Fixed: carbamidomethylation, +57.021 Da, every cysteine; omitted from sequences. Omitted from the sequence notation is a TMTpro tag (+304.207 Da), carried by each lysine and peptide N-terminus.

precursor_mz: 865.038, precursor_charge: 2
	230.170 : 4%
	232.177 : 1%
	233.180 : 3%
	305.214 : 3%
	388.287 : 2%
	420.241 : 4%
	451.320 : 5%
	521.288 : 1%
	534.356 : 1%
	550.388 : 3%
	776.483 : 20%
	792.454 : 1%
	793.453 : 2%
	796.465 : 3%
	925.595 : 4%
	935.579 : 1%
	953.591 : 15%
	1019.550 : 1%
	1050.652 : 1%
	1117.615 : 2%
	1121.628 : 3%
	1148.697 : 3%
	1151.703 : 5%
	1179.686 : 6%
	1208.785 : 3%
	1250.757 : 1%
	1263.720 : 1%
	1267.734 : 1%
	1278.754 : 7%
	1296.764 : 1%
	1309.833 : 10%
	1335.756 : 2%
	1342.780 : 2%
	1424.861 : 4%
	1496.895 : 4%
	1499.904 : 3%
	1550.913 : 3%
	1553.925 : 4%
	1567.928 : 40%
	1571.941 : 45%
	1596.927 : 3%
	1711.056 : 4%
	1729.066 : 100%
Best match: DTKPEVK
Confidence: 99%
Share of listed intensity explained: 55%; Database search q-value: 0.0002
Matched peaks:
451.320: y1 +K
550.388: y2 +V
776.483: y4 +PE
1208.785: y5 +K
1309.833: y6 +T
420.241: b1 +D
521.288: b2 +T
953.591: b3 +K
1050.652: b4 +P
1179.686: b5 +E
1278.754: b6 +V
935.579: b3-H2O
925.595: a3
1250.757: a6
1729.066: prec
305.214: cleaved tag

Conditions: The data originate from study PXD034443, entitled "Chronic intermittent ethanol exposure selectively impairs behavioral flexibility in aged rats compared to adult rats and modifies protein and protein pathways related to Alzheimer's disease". The sample comes from Rattus norvegicus. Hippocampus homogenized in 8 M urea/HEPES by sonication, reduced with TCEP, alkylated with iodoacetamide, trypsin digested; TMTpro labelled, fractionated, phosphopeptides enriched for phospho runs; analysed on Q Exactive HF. Sample details: material: hippocampus; time: aged (70 weeks old at start); tmt mix: ethanol gavage and water gavage rats; fraction: 4. The peptides come from proteins digested with trypsin. Data were collected on Q Exactive HF.